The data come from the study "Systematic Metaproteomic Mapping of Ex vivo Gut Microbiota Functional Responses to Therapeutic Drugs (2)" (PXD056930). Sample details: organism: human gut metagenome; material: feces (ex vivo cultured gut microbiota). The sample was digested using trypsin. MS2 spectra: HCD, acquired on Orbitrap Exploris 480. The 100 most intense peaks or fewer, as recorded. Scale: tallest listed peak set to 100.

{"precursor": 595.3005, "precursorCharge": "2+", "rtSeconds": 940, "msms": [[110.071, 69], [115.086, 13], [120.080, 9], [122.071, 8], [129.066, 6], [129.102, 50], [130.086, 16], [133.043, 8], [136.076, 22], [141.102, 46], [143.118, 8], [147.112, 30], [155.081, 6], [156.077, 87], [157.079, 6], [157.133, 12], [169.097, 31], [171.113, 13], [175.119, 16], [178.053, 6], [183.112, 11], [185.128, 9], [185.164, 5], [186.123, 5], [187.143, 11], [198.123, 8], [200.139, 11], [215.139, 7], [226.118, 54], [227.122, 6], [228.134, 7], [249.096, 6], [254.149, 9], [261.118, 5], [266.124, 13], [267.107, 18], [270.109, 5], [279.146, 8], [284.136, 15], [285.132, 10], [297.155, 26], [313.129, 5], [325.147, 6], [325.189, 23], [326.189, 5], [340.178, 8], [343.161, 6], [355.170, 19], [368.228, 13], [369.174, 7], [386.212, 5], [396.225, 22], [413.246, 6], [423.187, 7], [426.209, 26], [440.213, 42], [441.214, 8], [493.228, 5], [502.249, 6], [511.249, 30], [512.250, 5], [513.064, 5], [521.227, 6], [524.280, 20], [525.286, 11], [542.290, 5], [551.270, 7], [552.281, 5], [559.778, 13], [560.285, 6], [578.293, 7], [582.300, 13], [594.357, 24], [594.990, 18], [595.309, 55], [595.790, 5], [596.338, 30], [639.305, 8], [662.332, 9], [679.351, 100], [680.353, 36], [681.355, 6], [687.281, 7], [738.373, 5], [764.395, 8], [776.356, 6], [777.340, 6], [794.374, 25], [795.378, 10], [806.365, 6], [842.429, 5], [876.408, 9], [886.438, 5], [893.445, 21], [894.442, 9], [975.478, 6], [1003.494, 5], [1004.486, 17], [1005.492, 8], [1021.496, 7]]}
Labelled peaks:
156.077 → y1
284.136 → y2
355.170 → y3
426.209 → y4
582.300 → y6
679.351 → y7
340.178 → y7^2
794.374 → y8
893.445 → y9
1021.496 → y10
559.778 → y11^2
169.097 → b2
297.155 → b3
396.225 → b4
511.249 → b5
764.395 → b8
266.124 → y2-H2O
267.107 → y2-NH3
662.332 → y7-NH3
776.356 → y8-H2O
777.340 → y8-NH3
876.408 → y9-NH3
1003.494 → y10-H2O
1004.486 → y10-NH3
502.249 → y10-H2O^2
551.270 → y11-NH3^2
279.146 → b3-H2O
141.102 → a2
368.228 → a4
143.118 → int VA-CO
155.081 → int PG
171.113 → int VA
198.123 → int PQ-CO
200.139 → int QV-CO
226.118 → int PQ
228.134 → int QV
254.149 → int PGV
270.109 → int DPG
325.189 → int PQV
343.161 → int QVD
369.174 → int VDPG
440.213 → int PQVD
524.280 → int PGVAAQ
110.071 → immonium H
157.079 → y1 M+1
227.122 → int PQ M+1
326.189 → int PQV M+1
441.214 → int PQVD M+1
512.250 → b5 M+1
525.286 → int PGVAAQ M+1
560.285 → y11^2 M+1
680.353 → y7 M+1
681.355 → y7 M+2
795.378 → y8 M+1
894.442 → y9 M+1
1005.492 → y10-NH3 M+1
Peptide candidates:
1. APQVDPGVAAQH - 0.99
Elemental formula: C51H80N16O17; Cleavages seen: 10 of 11; Neutral mass: 1188.586 Da; Residues whose order the peaks leave open: G7-V8